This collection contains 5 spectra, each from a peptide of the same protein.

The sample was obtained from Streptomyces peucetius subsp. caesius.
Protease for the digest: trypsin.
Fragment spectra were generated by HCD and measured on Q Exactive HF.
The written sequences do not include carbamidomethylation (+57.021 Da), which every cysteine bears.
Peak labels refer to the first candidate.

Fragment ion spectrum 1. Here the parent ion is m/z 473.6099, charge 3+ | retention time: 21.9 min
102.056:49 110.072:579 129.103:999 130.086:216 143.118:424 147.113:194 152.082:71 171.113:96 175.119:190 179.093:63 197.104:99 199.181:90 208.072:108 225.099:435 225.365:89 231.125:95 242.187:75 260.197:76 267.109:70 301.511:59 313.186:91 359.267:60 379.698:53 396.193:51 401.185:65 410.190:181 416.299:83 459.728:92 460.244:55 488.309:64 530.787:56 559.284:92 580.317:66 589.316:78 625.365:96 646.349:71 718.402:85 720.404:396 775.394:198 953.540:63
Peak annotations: 102.056 [imm E], 110.072 [imm H], 129.103 [y1-H2O], 130.086 [y1-NH3], 147.113 [y1], 242.187 [b2], 260.197 [y2], 313.186 [y5++], 359.267 [y3], 488.309 [y4], 530.787 [b10++], 580.317 [b11++], 589.316 [y11++], 625.365 [y5], 953.540 [y9]
Putative IDs:
- LKHSGASLHEVIK (99%)

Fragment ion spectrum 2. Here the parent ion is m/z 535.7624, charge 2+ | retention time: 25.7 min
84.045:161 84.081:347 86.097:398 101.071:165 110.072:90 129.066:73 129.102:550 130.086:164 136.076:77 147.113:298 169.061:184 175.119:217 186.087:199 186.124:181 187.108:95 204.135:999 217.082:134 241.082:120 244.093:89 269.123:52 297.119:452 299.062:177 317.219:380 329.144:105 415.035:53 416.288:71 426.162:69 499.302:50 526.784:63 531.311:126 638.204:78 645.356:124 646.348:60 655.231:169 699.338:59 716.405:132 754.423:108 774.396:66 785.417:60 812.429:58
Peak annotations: 84.045 [a1], 84.081 [imm K-NH3], 86.097 [imm L/I], 101.071 [imm Q], 129.102 [y1-H2O], 130.086 [y1-NH3], 147.113 [y1], 169.061 [b2], 186.087 [internal GQ], 186.124 [y2-H2O], 187.108 [y2-NH3], 204.135 [y2], 244.093 [internal EN], 269.123 [a3], 297.119 [b3], 317.219 [y3], 329.144 [internal NDV], 416.288 [y4], 426.162 [b4], 531.311 [y5], 638.204 [b6-NH3], 645.356 [y6], 655.231 [b6], 774.396 [y7]
Putative IDs:
- [-17.0265]-QGQENDVIGK (99%)

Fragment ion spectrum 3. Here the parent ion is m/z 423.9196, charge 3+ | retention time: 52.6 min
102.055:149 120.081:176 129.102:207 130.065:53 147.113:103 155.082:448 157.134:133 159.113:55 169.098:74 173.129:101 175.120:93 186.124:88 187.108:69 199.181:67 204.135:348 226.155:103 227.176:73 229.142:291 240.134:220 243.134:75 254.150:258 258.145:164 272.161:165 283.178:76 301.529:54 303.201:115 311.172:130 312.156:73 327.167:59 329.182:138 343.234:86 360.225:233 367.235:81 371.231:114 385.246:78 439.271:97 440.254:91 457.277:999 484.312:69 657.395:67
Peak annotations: 102.055 [imm E], 129.102 [y1-H2O], 147.113 [y1], 155.082 [internal PG], 159.113 [a2], 169.098 [b2-H2O], 186.124 [y2-H2O], 187.108 [b2], 199.181 [internal LL-CO], 204.135 [y2], 227.176 [internal LL], 229.142 [y5++], 240.134 [b3-H2O], 243.134 [internal LE], 254.150 [internal PGV], 258.145 [b3], 272.161 [internal SAL], 303.201 [y3], 311.172 [internal PGVG], 343.234 [a4], 360.225 [y4], 367.235 [internal LPGV], 371.231 [b4], 385.246 [internal SALL], 440.254 [y5-NH3], 457.277 [y5], 484.312 [b5], 657.395 [y7]
Putative IDs:
- VSALLESLPGVGK (99%)

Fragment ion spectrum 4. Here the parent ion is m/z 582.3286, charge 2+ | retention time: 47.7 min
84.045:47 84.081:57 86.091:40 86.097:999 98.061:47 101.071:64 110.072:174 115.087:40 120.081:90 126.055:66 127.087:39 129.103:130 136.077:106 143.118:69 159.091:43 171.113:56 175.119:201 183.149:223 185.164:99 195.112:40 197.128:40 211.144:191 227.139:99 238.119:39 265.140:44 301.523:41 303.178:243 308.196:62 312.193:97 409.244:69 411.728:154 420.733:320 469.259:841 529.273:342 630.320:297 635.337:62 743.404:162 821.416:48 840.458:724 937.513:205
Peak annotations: 84.045 [imm E-H2O], 86.097 [imm L/I], 101.071 [imm Q], 175.119 [y1], 183.149 [internal LP-CO], 195.112 [internal PP], 211.144 [internal LP], 227.139 [b2], 303.178 [y2], 308.196 [internal LPP], 312.193 [internal PLT], 409.244 [internal PPLT], 411.728 [y7-H2O++], 420.733 [y7++], 469.259 [y8++], 529.273 [y4], 630.320 [y5], 635.337 [internal PPLTPE], 743.404 [y6], 840.458 [y7], 937.513 [y8]
Putative IDs:
- [+42.0106]-ALPPLTPEQR (99%)

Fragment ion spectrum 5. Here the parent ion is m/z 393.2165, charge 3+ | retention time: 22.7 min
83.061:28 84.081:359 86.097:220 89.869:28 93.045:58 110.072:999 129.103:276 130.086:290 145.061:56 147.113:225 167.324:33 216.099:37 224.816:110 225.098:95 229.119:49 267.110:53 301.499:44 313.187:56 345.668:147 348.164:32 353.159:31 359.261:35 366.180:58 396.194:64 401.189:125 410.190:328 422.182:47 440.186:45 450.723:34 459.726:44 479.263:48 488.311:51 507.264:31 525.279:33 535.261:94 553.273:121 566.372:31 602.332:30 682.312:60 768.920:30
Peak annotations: 84.081 [imm K-NH3], 86.097 [imm L/I], 110.072 [imm H], 129.103 [y1-H2O], 130.086 [y1-NH3], 145.061 [internal SG], 147.113 [y1], 216.099 [internal SGA], 225.098 [b2], 229.119 [internal EV], 267.110 [internal HE], 313.187 [y5++], 345.668 [b7++], 353.159 [b4], 359.261 [y3], 401.189 [b8-H2O++], 410.190 [b8++], 422.182 [b5-H2O], 440.186 [b5], 450.723 [b9-H2O++], 459.726 [b9++], 479.263 [internal LHEV], 488.311 [y4], 507.264 [b10-H2O++], 525.279 [a6], 535.261 [b6-H2O], 553.273 [b6]
Putative IDs:
- HSGASLHEVIK (99%)

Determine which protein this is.
Integration host factor (OGH68_06040, A0ABY6I266).

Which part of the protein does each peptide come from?
ALPPLTPEQR (2-11), LKHSGASLHEVIK (32-44), HSGASLHEVIK (34-44), QGQENDVIGK (45-54), VSALLESLPGVGK (57-69).

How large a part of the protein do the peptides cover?
The sequence coverage is 46 of 107 residues, equal to 43%.